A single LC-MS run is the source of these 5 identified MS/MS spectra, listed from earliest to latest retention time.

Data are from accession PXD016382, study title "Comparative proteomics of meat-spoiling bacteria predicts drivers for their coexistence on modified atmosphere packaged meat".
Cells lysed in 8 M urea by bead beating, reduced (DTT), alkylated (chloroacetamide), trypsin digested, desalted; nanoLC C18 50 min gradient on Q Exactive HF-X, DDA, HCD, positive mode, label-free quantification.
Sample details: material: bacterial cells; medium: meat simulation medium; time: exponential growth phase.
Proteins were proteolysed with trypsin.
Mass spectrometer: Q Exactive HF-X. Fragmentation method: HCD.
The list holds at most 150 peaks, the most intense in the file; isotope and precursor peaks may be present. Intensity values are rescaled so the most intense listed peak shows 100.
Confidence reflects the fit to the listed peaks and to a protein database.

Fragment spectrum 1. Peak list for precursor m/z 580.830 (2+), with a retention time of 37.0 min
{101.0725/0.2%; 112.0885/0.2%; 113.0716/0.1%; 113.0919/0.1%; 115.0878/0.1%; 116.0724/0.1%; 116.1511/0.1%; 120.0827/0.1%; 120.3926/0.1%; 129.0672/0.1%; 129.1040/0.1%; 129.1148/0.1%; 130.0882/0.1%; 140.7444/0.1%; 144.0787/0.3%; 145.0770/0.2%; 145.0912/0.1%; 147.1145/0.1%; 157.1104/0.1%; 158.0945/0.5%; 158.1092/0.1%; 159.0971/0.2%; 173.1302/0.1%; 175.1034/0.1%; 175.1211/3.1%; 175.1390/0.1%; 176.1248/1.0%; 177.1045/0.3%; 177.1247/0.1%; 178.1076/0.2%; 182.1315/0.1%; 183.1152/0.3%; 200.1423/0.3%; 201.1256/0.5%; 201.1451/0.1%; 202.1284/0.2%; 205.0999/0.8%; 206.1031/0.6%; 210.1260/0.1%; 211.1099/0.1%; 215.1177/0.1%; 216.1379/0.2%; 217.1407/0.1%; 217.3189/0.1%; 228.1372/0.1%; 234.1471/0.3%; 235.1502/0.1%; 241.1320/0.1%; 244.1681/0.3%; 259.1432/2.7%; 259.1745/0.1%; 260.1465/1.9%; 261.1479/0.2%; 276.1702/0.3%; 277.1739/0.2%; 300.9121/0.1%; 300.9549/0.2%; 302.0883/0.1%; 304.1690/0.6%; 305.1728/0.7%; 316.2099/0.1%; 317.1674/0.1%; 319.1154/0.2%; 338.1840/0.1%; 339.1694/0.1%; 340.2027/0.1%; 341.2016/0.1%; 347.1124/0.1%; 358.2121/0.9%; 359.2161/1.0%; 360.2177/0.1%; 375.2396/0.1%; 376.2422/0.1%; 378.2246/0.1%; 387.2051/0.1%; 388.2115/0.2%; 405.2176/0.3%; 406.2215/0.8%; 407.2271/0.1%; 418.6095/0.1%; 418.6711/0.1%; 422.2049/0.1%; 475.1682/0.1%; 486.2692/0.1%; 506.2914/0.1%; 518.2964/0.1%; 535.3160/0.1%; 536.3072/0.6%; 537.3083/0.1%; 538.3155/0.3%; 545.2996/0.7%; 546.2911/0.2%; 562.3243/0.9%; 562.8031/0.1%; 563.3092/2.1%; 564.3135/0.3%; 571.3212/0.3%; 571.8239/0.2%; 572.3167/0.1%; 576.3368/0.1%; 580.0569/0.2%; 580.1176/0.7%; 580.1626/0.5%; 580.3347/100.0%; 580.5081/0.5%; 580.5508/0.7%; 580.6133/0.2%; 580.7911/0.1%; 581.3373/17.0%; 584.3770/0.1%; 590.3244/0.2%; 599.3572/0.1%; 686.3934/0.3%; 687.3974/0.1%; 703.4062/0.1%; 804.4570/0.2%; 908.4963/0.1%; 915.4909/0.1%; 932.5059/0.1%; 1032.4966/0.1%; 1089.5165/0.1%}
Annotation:
| m/z | ion |
|---|---|
| 147.1145 | y1 +K |
| 234.1471 | y2 +S |
| 590.3244 | y5 +NEL |
| 703.4062 | y6 +L |
| 804.4570 | y7 +T |
| 932.5059 | y8 +Q |
| 228.1372 | b2 +QV |
| 129.1040 | y1-H2O |
| 130.0882 | y1-NH3 |
| 216.1379 | y2-H2O |
| 572.3167 | y5-H2O |
| 915.4909 | y8-NH3 |
| 210.1260 | b2-H2O |
| 211.1099 | b2-NH3 |
| 338.1840 | b3-H2O |
| 339.1694 | b3-NH3 |
| 908.4963 | b8-H2O |
| 101.0725 | a1 |
| 200.1423 | a2 |
| 571.3212 | parent-H2O 2+ |
| 201.1451 | a2 isotope |
| 217.1407 | y2-H2O isotope |
| 235.1502 | y2 isotope |
| 571.8239 | parent-H2O 2+ isotope |
Match: QVQTLNELSK selected as M+1
Chance of being right: 90%
Modified residues: none; Order not shown by the fragments: Q1-V2, N6-L8

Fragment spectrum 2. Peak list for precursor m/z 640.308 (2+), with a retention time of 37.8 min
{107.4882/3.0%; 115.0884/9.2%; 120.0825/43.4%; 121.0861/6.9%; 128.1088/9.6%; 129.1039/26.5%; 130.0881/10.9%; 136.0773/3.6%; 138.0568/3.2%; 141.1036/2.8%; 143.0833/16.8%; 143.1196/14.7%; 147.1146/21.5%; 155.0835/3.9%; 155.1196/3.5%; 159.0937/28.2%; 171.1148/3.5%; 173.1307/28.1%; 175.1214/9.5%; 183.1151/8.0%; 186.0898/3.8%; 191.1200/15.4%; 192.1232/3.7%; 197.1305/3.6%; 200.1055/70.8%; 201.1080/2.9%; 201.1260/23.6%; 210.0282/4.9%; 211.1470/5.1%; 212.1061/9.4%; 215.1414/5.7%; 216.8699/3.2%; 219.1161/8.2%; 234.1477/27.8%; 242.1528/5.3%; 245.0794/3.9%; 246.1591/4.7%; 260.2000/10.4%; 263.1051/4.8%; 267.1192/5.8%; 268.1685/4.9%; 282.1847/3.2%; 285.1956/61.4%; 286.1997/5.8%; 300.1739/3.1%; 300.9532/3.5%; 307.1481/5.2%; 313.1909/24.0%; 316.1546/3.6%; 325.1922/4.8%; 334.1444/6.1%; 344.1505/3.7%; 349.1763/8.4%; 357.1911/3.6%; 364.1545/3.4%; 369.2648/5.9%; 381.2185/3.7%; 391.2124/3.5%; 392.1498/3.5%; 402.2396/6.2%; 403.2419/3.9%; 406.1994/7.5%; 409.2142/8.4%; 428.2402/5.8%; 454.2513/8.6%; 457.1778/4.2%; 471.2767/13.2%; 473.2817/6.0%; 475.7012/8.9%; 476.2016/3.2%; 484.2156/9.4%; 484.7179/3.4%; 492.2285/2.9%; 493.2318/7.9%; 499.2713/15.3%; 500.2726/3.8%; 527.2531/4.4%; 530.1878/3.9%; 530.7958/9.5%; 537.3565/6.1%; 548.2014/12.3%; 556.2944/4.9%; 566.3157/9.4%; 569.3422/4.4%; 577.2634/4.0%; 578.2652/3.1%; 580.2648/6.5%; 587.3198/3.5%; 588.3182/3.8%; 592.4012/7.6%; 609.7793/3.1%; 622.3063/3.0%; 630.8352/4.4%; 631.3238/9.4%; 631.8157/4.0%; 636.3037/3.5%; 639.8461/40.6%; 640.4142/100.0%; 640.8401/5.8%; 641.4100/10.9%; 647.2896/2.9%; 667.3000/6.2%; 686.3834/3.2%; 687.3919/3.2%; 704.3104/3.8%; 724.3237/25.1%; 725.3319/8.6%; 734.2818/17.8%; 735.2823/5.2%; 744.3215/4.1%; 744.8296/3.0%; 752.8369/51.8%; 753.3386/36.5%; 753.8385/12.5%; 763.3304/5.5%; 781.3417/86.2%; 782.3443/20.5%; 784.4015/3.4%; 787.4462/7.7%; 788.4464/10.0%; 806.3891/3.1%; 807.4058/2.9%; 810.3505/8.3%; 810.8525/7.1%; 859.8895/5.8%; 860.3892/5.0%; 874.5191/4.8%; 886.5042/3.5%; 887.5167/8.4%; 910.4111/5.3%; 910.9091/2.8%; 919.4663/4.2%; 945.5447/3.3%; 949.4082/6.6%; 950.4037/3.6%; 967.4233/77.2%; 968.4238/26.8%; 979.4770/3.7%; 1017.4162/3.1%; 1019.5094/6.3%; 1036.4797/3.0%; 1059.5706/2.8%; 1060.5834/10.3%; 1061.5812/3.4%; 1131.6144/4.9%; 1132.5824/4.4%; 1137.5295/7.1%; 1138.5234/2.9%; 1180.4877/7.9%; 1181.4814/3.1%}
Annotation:
| m/z | ion |
|---|---|
| 147.1146 | y1 +K |
| 234.1477 | y2 +S |
| 349.1763 | y3 +N[Deamidated] |
| 406.1994 | y4 +G |
| 493.2318 | y5 +S |
| 580.2648 | y6 +S |
| 667.3000 | y7 +S |
| 724.3237 | y8 +G |
| 781.3417 | y9 +G |
| 967.4233 | y10 +W |
| 484.2156 | y10 2+ |
| 1137.5295 | y12 +GL |
| 143.0833 | b2 +AA |
| 200.1055 | b3 +G |
| 313.1909 | b4 +L |
| 499.2713 | b5 +W |
| 556.2944 | b6 +G |
| 129.1039 | y1-H2O |
| 130.0881 | y1-NH3 |
| 763.3304 | y9-H2O |
| 949.4082 | y10-H2O |
| 475.7012 | y10-NH3 2+ |
| 115.0884 | a2 |
| 285.1956 | a4 |
| 471.2767 | a5 |
| 143.1196 | GL-CO internal |
| 171.1148 | GL internal |
| 242.1528 | AGL internal |
| 300.1739 | LW internal |
| 159.0937 | immonium W |
| 201.1080 | b3 isotope |
| 286.1997 | a4 isotope |
| 476.2016 | y10-NH3 2+ isotope |
| 484.7179 | y10 2+ isotope |
| 500.2726 | b5 isotope |
| 725.3319 | y8 isotope |
| 782.3443 | y9 isotope |
| 950.4037 | y10-H2O isotope |
| 968.4238 | y10 isotope |
| 1138.5234 | y12 isotope |
Match: AAGLWGGSSSGN[Deamidated]SK
Chance of being right: 99%
Modified residues: deamidation on N12; Order not shown by the fragments: none

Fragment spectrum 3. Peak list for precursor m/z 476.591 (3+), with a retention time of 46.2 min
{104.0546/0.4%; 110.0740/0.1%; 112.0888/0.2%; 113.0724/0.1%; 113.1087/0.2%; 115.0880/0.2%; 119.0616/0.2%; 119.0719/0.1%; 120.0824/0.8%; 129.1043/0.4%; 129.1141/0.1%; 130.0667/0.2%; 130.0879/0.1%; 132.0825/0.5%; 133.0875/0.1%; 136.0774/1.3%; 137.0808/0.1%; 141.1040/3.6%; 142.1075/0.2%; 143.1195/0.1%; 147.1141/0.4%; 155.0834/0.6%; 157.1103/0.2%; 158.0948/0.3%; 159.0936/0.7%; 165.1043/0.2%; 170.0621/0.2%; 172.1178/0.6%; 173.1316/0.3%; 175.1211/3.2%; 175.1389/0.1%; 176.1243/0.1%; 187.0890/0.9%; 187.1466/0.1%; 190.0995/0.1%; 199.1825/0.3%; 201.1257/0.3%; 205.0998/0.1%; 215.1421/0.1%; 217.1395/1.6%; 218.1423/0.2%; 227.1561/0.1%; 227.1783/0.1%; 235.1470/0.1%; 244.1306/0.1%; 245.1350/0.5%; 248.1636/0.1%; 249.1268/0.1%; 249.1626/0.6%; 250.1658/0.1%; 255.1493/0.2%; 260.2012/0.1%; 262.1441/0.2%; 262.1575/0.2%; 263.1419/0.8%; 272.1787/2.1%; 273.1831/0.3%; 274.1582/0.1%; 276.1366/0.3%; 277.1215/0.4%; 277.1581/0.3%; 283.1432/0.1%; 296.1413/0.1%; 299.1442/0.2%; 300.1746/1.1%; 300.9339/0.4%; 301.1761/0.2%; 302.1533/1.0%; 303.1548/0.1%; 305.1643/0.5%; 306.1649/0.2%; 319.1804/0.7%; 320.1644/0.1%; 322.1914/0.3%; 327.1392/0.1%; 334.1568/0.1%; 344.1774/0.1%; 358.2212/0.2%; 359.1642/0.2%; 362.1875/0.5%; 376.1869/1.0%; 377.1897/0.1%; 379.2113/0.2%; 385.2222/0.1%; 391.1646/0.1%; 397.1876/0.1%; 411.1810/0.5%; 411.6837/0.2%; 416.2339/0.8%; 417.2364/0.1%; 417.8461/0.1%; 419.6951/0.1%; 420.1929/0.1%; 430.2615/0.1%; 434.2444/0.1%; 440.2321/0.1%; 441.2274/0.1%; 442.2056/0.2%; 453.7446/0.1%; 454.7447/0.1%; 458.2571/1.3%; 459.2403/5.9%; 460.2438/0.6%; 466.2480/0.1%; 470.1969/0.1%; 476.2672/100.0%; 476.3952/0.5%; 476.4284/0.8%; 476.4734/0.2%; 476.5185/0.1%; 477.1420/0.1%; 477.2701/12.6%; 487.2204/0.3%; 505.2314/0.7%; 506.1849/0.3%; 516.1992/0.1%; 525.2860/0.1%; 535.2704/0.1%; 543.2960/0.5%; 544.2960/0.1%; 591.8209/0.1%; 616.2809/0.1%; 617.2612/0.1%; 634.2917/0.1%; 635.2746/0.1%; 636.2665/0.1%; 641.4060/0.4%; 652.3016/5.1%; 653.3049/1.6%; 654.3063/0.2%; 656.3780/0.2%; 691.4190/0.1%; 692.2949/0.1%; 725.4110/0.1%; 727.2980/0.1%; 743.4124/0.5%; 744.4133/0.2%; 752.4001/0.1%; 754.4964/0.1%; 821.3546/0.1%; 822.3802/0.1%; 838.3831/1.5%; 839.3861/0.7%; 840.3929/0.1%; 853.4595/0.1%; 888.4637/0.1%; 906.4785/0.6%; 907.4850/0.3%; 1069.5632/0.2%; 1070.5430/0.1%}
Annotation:
| m/z | ion |
|---|---|
| 147.1141 | y1 +K |
| 248.1636 | y2 +T |
| 385.2222 | y3 +H |
| 543.2960 | y5 +TG |
| 656.3780 | y6 +L |
| 743.4124 | y7 +S |
| 906.4785 | y8 +Y |
| 453.7446 | y8 2+ |
| 535.2704 | y9 2+ +Y |
| 591.8209 | y10 2+ +I |
| 245.1350 | b2 +MI |
| 358.2212 | b3 +I |
| 129.1043 | y1-H2O |
| 130.0879 | y1-NH3 |
| 525.2860 | y5-H2O |
| 263.1419 | y5-H2O 2+ |
| 725.4110 | y7-H2O |
| 888.4637 | y8-H2O |
| 217.1395 | a2 |
| 104.0546 | immonium M |
| 110.0740 | immonium H |
| 136.0774 | immonium Y |
| 137.0808 | immonium Y isotope |
| 218.1423 | a2 isotope |
| 544.2960 | y5 isotope |
| 744.4133 | y7 isotope |
| 907.4850 | y8 isotope |
Match: MIIYYSLTGHTK selected as M+1
Chance of being right: 90%
Modified residues: none; Order not shown by the fragments: M1-I2, T8-G9

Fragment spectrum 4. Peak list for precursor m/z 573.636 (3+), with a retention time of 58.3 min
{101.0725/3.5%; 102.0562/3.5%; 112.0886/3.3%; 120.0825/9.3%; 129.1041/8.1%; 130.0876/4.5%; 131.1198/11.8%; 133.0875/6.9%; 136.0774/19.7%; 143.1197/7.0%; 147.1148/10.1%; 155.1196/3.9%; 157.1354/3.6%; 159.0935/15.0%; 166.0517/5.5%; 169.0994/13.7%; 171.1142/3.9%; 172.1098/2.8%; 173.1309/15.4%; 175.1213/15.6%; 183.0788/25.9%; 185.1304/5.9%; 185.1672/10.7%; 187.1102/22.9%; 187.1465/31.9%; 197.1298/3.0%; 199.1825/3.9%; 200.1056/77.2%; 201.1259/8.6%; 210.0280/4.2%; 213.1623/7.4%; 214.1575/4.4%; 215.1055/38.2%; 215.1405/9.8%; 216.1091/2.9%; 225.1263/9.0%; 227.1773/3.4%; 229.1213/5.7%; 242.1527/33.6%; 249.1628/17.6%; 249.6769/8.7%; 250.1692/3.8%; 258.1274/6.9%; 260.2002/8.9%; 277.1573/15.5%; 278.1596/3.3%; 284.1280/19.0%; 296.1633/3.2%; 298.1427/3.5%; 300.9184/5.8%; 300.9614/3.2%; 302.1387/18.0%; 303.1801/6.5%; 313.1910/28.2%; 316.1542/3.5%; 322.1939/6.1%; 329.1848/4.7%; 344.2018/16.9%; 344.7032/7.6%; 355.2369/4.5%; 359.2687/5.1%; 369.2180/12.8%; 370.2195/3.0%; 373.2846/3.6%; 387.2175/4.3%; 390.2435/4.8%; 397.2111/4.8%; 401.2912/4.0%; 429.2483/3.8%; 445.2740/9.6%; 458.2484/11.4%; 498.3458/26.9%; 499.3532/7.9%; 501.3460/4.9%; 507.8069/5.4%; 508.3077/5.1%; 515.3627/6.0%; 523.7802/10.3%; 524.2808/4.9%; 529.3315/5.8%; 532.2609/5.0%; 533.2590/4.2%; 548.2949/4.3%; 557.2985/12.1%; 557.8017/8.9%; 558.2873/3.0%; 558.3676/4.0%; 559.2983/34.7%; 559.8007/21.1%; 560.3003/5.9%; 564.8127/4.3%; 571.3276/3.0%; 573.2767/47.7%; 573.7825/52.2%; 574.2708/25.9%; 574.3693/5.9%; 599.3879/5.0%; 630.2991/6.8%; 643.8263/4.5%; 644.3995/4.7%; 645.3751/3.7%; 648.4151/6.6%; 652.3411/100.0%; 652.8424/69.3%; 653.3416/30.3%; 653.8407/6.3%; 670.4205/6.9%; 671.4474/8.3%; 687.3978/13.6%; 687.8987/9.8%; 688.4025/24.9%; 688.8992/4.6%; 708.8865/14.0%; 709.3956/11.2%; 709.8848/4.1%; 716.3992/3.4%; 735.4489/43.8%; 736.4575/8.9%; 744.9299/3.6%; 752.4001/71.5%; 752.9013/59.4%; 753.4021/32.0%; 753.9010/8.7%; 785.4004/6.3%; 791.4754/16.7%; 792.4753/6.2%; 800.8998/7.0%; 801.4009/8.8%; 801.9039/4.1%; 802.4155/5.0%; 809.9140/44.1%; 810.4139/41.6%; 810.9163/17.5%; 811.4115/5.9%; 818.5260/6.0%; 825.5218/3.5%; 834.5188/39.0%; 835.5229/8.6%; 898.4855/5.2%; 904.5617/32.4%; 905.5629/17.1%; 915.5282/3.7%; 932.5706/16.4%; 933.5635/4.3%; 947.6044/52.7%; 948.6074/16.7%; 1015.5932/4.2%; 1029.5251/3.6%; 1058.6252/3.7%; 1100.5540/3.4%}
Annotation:
| m/z | ion |
|---|---|
| 175.1213 | y1 +R |
| 687.3978 | y5 |
| 344.2018 | y5 2+ |
| 523.7802 | y8 2+ +MID |
| 559.2983 | y9 2+ +A |
| 652.3411 | y10 2+ +W |
| 708.8865 | y11 2+ +I |
| 752.4001 | y12 2+ +S |
| 809.9140 | y13 2+ +D |
| 215.1055 | b2 +VD |
| 302.1387 | b3 +S |
| 785.4004 | y6-NH3 |
| 898.4855 | y7-NH3 |
| 1029.5251 | y8-NH3 |
| 643.8263 | y10-NH3 2+ |
| 801.4009 | y13-NH3 2+ |
| 284.1280 | b3-H2O |
| 397.2111 | b4-H2O |
| 187.1102 | a2 |
| 298.1427 | DSI-H2O internal |
| 316.1542 | DSI internal |
| 458.2484 | SIWA internal |
| 102.0562 | immonium E |
| 112.0886 | immonium R-NH3 |
| 159.0935 | immonium W |
| 216.1091 | b2 isotope |
| 344.7032 | y5 2+ isotope |
| 524.2808 | y8 2+ isotope |
| 559.8007 | y9 2+ isotope |
| 560.3003 | y9 2+ 2nd isotope |
| 652.8424 | y10 2+ isotope |
| 653.3416 | y10 2+ 2nd isotope |
| 653.8407 | y10 2+ 3rd isotope |
| 688.4025 | y5 isotope |
| 752.9013 | y12 2+ isotope |
| 753.4021 | y12 2+ 2nd isotope |
| 753.9010 | y12 2+ 3rd isotope |
| 801.9039 | y13-NH3 2+ isotope |
| 810.4139 | y13 2+ isotope |
| 810.9163 | y13 2+ 2nd isotope |
| 811.4115 | y13 2+ 3rd isotope |
Match: VDSIWAMIDIENRR selected as M+1
Chance of being right: 99%
Modified residues: none; Order not shown by the fragments: M7-D9, I10-R13

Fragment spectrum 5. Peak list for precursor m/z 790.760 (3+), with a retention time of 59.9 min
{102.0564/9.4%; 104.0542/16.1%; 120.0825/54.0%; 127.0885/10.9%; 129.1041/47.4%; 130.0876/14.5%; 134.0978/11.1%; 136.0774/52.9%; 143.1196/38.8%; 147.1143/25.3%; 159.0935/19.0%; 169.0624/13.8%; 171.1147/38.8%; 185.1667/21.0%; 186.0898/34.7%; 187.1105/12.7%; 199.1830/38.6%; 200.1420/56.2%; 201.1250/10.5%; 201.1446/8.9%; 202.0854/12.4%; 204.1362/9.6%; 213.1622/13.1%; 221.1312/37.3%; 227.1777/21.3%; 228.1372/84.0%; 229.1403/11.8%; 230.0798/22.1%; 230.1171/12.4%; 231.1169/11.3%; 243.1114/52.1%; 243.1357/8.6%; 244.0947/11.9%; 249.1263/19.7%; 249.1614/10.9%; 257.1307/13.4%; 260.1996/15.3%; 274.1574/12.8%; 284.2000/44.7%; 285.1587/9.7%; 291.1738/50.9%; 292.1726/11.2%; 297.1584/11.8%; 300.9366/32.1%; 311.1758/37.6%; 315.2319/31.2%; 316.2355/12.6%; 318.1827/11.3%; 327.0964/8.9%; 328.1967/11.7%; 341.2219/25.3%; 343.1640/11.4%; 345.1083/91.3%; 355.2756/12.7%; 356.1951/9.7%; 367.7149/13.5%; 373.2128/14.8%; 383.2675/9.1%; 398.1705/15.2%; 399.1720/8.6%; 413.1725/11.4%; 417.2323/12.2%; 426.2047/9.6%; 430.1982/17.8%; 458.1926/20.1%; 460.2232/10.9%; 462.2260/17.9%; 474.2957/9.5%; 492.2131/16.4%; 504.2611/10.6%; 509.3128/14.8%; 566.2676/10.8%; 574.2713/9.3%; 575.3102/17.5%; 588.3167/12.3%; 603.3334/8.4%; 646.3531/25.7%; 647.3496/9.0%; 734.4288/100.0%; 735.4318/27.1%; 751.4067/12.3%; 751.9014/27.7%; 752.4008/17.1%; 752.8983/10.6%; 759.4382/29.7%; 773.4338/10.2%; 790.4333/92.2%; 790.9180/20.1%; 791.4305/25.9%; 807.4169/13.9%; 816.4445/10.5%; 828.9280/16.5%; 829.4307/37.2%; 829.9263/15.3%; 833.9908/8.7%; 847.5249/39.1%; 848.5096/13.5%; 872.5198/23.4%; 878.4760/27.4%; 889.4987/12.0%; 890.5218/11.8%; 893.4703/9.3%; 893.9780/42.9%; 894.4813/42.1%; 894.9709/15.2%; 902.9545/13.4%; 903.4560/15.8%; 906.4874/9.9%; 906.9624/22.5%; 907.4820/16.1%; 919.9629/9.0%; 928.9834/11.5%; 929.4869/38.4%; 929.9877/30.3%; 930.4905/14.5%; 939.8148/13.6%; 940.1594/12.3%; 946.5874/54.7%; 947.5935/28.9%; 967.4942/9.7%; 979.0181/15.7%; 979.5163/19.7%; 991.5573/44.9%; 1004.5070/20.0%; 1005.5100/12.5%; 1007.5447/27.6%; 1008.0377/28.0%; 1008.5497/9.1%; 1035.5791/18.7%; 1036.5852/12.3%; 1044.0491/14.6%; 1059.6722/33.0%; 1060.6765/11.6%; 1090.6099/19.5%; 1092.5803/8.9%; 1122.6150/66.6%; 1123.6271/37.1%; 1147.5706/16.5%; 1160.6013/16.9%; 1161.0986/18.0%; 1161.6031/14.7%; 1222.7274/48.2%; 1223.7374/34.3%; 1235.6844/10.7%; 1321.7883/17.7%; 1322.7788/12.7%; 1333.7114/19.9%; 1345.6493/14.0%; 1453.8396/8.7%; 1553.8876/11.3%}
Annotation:
| m/z | ion |
|---|---|
| 147.1143 | y1 +K |
| 509.3128 | y4 +AYK |
| 734.4288 | y6 +PQ |
| 367.7149 | y6 2+ |
| 847.5249 | y7 +L |
| 946.5874 | y8 +V |
| 1059.6722 | y9 +I |
| 1222.7274 | y10 +Y |
| 1321.7883 | y11 +V |
| 1553.8876 | y13 +TM |
| 1007.5447 | y17 2+ |
| 1092.5803 | y19 2+ +GL |
| 186.0898 | b2 +AN |
| 243.1114 | b3 +G |
| 356.1951 | b4 +L |
| 129.1041 | y1-H2O |
| 130.0876 | y1-NH3 |
| 169.0624 | b2-NH3 |
| 426.2047 | b5-NH3 |
| 285.1587 | NGL internal |
| 297.1584 | PQA internal |
| 460.2232 | PQAY internal |
| 588.3167 | PQAYK internal |
| 104.0542 | immonium M |
| 136.0774 | immonium Y |
| 735.4318 | y6 isotope |
| 947.5935 | y8 isotope |
| 1008.0377 | y17 2+ isotope |
| 1060.6765 | y9 isotope |
| 1223.7374 | y10 isotope |
Match: ANGLSNMQTMVYIVLPQAYKK selected as M+1
Chance of being right: 98%
Modified residues: none; Order not shown by the fragments: A1-N2, S5-Q8, T9-M10, P16-Q17, A18-K20